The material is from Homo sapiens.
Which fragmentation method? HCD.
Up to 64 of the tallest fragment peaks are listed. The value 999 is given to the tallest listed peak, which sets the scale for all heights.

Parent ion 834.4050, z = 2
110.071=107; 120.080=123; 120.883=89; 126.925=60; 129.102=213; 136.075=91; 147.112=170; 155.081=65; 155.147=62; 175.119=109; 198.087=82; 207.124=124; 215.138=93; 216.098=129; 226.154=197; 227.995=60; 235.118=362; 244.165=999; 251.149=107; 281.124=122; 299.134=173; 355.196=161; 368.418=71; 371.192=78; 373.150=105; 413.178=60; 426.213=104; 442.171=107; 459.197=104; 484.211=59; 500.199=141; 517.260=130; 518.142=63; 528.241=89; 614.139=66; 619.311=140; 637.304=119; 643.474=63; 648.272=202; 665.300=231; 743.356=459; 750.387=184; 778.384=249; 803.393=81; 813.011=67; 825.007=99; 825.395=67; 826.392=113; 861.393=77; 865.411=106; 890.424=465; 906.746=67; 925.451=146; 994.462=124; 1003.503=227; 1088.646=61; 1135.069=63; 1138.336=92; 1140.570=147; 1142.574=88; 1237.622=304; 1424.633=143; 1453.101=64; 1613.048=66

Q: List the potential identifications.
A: GGTTNPHIFPEGSEPK
Confidence in the match: 99%
Close rivals: -

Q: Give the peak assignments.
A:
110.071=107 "imm H"; 120.080=123 "imm F"; 120.883=89 "none"; 126.925=60 "none"; 129.102=213 "y1-H2O"; 136.075=91 "none"; 147.112=170 "y1"; 155.081=65 "none"; 155.147=62 "none"; 175.119=109 "none"; 198.087=82 "b3-H2O"; 207.124=124 "int(PH-CO)"; 215.138=93 "none"; 216.098=129 "b3"; 226.154=197 "y2-H2O"; 227.995=60 "none"; 235.118=362 "int(PH)"; 244.165=999 "y2"; 251.149=107 "int(HI)"; 281.124=122 "none"; 299.134=173 "b4-H2O"; 355.196=161 "y3-H2O"; 368.418=71 "none"; 371.192=78 "none"; 373.150=105 "none"; 413.178=60 "b5-H2O"; 426.213=104 "none"; 442.171=107 "none"; 459.197=104 "none"; 484.211=59 "none"; 500.199=141 "int(PEGSE)"; 517.260=130 "y5"; 518.142=63 "none"; 528.241=89 "b6"; 614.139=66 "none"; 619.311=140 "y11^2"; 637.304=119 "a7"; 643.474=63 "none"; 648.272=202 "b7-NH3"; 665.300=231 "b7"; 743.356=459 "y7"; 750.387=184 "a8"; 778.384=249 "b8"; 803.393=81 "none"; 813.011=67 "none"; 825.007=99 "none"; 825.395=67 "precursor-H2O^2"; 826.392=113 "none"; 861.393=77 "none"; 865.411=106 "none"; 890.424=465 "y8"; 906.746=67 "none"; 925.451=146 "b9"; 994.462=124 "none"; 1003.503=227 "y9"; 1088.646=61 "none"; 1135.069=63 "none"; 1138.336=92 "none"; 1140.570=147 "y10"; 1142.574=88 "none"; 1237.622=304 "y11"; 1424.633=143 "b14"; 1453.101=64 "none"; 1613.048=66 "none"

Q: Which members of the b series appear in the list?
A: b3, b6, b7, b8, b9 and b14.

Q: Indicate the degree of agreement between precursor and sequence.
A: That is an error of +0.2 ppm, since the calculated m/z is 834.4048.

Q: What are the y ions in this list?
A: y1, y2, y5, y7, y8, y9, y10 and y11.

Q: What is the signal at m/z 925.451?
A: The peak at m/z 925.451 is assigned to b9, which represents the first 9 residues (GGTTNPHIF), charge 1+.